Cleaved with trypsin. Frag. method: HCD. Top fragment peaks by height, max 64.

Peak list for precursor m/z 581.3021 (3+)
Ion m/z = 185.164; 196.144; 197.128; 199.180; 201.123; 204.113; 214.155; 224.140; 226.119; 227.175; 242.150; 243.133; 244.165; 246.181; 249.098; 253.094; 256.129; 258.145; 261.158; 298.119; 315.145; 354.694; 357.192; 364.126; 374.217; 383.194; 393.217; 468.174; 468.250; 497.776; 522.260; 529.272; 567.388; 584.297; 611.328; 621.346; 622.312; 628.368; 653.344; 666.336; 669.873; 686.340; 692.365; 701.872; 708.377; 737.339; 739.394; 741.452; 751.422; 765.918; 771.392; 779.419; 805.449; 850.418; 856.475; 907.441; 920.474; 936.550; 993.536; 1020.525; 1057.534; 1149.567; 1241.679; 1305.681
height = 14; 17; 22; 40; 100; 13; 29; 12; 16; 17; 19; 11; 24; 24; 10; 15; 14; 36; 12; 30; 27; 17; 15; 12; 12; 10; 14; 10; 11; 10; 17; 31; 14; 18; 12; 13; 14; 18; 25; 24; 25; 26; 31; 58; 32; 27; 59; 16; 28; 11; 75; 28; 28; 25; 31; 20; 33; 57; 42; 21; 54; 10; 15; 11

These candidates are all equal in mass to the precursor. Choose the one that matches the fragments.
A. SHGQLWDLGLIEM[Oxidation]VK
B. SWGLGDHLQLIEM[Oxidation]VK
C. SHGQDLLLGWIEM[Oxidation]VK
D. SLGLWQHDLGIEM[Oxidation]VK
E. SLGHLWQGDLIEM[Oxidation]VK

D - SLGLWQHDLGIEM[Oxidation]VK. Matched b and y ion counts: 4 for A, 4 for B, 3 for C, 12 for D and 7 for E.

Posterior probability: 99%
Assignments: {"201.123": "b2", "246.181": "y2", "258.145": "b3", "357.192": "GLW internal", "393.217": "y3", "522.260": "y4", "529.272": "y9(2+)", "584.297": "y10-H2O(2+)", "628.368": "y6-CH4SO", "666.336": "b12-H2O(2+)", "686.340": "y11(2+)", "692.365": "y6", "739.394": "y13-CH4SO(2+)", "741.452": "y7-CH4SO", "771.392": "y13(2+)", "805.449": "y7", "856.475": "y8-CH4SO", "920.474": "y8", "993.536": "y9-CH4SO", "1057.534": "y9"}